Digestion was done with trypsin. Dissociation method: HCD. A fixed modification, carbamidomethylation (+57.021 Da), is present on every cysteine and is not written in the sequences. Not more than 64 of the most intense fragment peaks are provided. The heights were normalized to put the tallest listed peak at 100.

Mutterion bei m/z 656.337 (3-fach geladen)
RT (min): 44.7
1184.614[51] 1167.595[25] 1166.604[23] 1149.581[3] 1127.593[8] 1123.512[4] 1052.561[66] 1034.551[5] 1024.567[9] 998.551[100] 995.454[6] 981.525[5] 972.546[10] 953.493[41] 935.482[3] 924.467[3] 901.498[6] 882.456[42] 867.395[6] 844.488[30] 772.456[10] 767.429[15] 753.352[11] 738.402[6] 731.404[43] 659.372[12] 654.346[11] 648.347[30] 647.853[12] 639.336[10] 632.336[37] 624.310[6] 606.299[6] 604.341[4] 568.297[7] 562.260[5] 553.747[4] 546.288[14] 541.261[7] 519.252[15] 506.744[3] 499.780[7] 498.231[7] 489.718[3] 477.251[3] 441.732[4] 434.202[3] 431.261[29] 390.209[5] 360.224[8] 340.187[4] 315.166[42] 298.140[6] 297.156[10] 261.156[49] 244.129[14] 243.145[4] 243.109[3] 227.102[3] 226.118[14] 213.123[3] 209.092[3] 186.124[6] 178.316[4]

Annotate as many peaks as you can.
{"y3": 390.21, "b8²⁺": 434.20, "b9-NH3²⁺": 489.72, "b9²⁺": 498.23, "y4": 519.25, "b10-NH3²⁺": 553.75, "b10²⁺": 562.26, "b6-H2O": 606.30, "b6": 624.31, "y5": 632.34, "y6": 731.40, "b7": 753.35, "y7": 844.49, "b8": 867.40, "y8": 972.55, "b9": 995.45, "b10": 1123.51}

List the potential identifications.
1) AQHSSIENQQLVLENTR - near certain, 99%
Another precursor seems to contribute: KGEPELLDAVNK (2+, m/z 656.86): b2 186.12, y2 261.16, b3 315.17, y3 360.22, y4 431.26, b5 541.26, y5 546.29, b6 654.35, y6 659.37, b7 767.43, y7 772.46, b8 882.46, y8 901.50, b9 953.49, y9 998.55, b10 1052.56, y10 1127.59, b11 1166.60, y11 1184.61